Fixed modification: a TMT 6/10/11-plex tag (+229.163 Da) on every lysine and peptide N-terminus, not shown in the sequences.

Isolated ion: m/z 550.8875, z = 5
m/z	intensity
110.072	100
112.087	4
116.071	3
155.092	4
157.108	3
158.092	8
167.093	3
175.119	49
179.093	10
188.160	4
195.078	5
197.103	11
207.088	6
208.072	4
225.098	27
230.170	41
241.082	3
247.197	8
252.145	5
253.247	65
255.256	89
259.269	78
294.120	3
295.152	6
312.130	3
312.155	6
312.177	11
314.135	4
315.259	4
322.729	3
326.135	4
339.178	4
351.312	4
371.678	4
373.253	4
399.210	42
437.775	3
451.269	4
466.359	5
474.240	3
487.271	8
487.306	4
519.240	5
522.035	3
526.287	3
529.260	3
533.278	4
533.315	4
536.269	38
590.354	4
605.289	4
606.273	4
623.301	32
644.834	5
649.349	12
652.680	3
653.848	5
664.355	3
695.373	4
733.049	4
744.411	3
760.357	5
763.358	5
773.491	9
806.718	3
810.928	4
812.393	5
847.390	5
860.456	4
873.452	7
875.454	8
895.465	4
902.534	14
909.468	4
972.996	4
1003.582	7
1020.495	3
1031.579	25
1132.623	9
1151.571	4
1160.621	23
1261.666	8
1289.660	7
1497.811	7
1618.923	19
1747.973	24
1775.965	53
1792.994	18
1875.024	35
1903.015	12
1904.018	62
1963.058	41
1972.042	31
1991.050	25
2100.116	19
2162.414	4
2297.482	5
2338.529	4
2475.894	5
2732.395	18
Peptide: GKEEEEEKEQSHSHSHR
Match confidence: very strong
Formula: C106[13C]12H187N32[15N]3O40
Mass error: +0.8 ppm
Explained intensity: 55%
Bonds covered: 14 of 16
Precursor neutral mass: 2749.401 Da
Residues the ladder does not order: G1-K2, K8-E9
Annotation: {"immonium H": 110.072, "immonium R-NH3": 112.087, "y1-H2O": 157.108, "y1-NH3": 158.092, "y1": 175.119, "internal SH-CO": 197.103, "internal SH-H2O": 207.088, "internal SH": 225.098, "tag ion": 230.170, "internal SHS-H2O": 294.120, "y2-NH3": 295.152, "internal SHS": 312.130, "y5^2": 312.155, "y2": 312.177, "b2^2": 322.729, "y6-H2O^2": 371.678, "y3": 399.210, "internal KE": 487.306, "y4-NH3": 519.240, "y4": 536.269, "y5-H2O": 605.289, "y5-NH3": 606.273, "y5": 623.301, "b11^3": 664.355, "internal EKEQ": 744.411, "y6": 760.357, "b3": 773.491, "y7": 847.390, "b4": 902.534, "a5": 1003.582, "b5": 1031.579, "a6": 1132.623, "b6": 1160.621, "a7": 1261.666, "b7": 1289.660, "a9": 1747.973, "b9": 1775.965, "b10": 1904.018, "a11": 1963.058, "b11": 1991.050}

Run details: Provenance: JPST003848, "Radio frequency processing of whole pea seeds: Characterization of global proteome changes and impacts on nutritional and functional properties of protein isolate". Sampled organism(s): Lathyrus oleraceus subsp. oleraceus. Experimental condition: material: seed protein isolate. Protein digestion was performed with trypsin. The instrument used was Q Exactive.